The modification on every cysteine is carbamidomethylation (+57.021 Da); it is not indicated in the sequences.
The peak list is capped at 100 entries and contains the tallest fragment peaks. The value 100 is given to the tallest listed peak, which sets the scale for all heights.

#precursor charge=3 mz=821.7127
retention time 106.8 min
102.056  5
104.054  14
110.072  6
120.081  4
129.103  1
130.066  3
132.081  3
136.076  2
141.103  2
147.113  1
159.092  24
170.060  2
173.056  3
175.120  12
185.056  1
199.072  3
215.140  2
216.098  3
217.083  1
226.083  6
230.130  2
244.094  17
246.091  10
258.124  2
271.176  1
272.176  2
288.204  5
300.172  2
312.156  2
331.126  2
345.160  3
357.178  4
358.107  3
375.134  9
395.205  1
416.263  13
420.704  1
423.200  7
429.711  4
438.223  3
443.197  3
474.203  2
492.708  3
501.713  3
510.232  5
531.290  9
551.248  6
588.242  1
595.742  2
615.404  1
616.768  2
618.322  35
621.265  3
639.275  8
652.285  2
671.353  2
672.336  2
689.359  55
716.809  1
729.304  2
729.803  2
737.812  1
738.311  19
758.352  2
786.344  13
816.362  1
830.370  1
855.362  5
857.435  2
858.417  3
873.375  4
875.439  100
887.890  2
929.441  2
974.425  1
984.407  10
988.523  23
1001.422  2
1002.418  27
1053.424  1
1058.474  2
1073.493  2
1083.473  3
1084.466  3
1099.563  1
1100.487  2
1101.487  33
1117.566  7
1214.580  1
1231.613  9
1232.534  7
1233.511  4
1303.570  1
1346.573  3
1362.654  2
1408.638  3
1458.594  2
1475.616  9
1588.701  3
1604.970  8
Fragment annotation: 102.056 is Imm-E | 104.054 is Imm-M | 110.072 is Imm-H | 120.081 is Imm-F | 159.092 is Imm-W | 173.056 is b1 | 175.120 is y1 | 199.072 is SE-18 internal | 216.098 is NE-28 internal | 217.083 is SE internal | 226.083 is NE-18 internal | 230.130 is WA-28 internal | 244.094 is NE internal | 246.091 is MN internal | 258.124 is WA internal | 271.176 is y2-17 | 272.176 is IW-28 internal | 288.204 is y2 | 300.172 is IW internal | 331.126 is SDQ internal | 345.160 is VMN internal | 357.178 is NEI internal | 375.134 is MNE internal | 395.205 is a3 | 416.263 is y3 | 423.200 is b3 | 429.711 is y7-17^2 | 438.223 is y7^2 | 474.203 is EVMN internal | 492.708 is b8-18^2 | 501.713 is b8^2 | 510.232 is b4 | 531.290 is y4 | 551.248 is b9^2 | 616.768 is b10^2 | 618.322 is y5 | 621.265 is b5-18 | 639.275 is b5 | 671.353 is y6-18 | 672.336 is y6-17 | 689.359 is y6 | 729.304 is b12-18^2 | 729.803 is b12-17^2 | 738.311 is b12^2 | 758.352 is a6 | 786.344 is b6 | 855.362 is b7-18 | 857.435 is y7-18 | 858.417 is y7-17 | 873.375 is b7 | 875.439 is y7 | 887.890 is b14^2 | 974.425 is a8 | 984.407 is b8-18 | 988.523 is y8 | 1002.418 is b8 | 1073.493 is a9 | 1083.473 is b9-18 | 1099.563 is y9-18 | 1101.487 is b9 | 1117.566 is y9 | 1214.580 is y10-17 | 1231.613 is y10 | 1232.534 is b10 | 1346.573 is b11 | 1362.654 is y11 | 1458.594 is b12-17 | 1475.616 is b12 | 1588.701 is b13
Proposed peptides:
1) (carb)-ELHSEFSEVMNEIWASDQIR, probability 99%
Modified residues: carbamylation on the N-terminus; Formula: C106H159N29O37S; Theoretical neutral mass: 2462.1172 Da; Mass error: -0.4 ppm; Cleavages seen: 18 of 19; Organism: Homo sapiens; Precursor neutral mass: 2462.116 Da; Order not fixed by the main ion series: L2-H3

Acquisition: Taxonomy: Homo sapiens. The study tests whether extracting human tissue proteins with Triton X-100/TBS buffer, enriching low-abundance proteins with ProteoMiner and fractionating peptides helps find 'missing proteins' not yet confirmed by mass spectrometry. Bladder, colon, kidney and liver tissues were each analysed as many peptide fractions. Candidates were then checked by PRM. Experimental condition: material: bladder tissue; method: LC-MS/MS, Q Exactive HF. Proteolytic enzyme: trypsin. The fragments were produced by HCD.